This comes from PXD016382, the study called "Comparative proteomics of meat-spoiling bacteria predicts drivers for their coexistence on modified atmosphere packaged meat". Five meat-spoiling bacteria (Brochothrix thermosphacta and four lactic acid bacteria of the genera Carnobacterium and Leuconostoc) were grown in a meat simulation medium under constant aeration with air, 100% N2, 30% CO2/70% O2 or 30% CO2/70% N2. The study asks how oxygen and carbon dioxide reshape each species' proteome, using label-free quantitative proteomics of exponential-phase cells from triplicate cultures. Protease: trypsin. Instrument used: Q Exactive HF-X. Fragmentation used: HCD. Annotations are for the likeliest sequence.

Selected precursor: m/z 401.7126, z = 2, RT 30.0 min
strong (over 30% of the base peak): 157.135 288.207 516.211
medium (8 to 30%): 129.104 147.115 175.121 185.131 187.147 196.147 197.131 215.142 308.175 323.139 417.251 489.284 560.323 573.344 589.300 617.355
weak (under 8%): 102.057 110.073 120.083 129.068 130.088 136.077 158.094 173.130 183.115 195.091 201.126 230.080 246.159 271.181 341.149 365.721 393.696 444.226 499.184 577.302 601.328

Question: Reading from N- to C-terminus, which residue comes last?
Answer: R = arginine.

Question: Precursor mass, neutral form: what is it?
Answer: 801.411 Da, where the mass equals 2 times (m/z − 1.00728).

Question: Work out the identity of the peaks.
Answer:
102.057: Imm-E
158.094: y1-NH3
175.121: y1
230.080: b2
271.181: y2-NH3
288.207: y2
417.251: y3
573.344: y5

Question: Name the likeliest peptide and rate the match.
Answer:
- DNGVEIR 95%

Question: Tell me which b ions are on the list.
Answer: b2.